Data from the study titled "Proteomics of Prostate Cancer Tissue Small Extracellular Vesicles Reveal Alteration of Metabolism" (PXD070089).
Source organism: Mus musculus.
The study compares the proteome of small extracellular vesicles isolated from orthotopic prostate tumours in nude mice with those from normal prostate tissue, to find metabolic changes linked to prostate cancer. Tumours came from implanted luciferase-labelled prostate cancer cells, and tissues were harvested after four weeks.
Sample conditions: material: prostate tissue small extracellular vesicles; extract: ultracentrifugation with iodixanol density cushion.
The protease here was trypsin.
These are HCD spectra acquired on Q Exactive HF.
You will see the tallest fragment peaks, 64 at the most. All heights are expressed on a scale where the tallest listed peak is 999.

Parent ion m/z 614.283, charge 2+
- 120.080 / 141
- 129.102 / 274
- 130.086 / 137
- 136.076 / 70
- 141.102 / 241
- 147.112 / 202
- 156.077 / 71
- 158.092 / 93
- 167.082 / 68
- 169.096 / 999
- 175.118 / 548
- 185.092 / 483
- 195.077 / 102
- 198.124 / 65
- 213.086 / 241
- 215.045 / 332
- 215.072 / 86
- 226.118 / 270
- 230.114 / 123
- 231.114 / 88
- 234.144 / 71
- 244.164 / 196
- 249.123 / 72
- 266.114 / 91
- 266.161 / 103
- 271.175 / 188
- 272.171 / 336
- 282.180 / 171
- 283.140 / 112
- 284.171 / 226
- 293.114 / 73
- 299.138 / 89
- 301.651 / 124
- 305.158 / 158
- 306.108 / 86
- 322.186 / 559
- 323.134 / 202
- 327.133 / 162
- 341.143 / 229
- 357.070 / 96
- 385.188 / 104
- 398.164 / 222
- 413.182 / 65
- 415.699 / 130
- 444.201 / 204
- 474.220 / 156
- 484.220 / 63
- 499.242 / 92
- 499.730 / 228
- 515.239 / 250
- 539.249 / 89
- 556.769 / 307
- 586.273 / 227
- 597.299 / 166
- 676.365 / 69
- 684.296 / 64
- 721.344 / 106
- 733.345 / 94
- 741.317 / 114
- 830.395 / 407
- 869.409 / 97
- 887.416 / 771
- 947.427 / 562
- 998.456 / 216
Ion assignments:
m/z 120.080: imm F
m/z 129.102: y1-H2O
m/z 130.086: y1-NH3
m/z 147.112: y1
m/z 185.092: a2
m/z 195.077: b2-H2O
m/z 213.086: b2
m/z 266.161: y2-H2O
m/z 283.140: int PQG
m/z 284.171: y2
m/z 323.134: b3-H2O
m/z 341.143: b3
m/z 398.164: b4
m/z 415.699: y7++
m/z 444.201: y3
m/z 499.730: y9-NH3++
m/z 515.239: y4
m/z 556.769: y10++
m/z 586.273: y5
m/z 733.345: y6
m/z 830.395: y7
m/z 887.416: y8
m/z 998.456: y9-NH3
First choice: DPQGPFAAC[+57.0215]HK, 99%
Share of listed intensity explained: 43%
Bonds covered: 10 of 10
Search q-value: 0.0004
Protein match: Mucin-2 (Fcgbpl1, E9PVG8)
Observed mass: 1226.551 Da
Order not shown by the fragments: none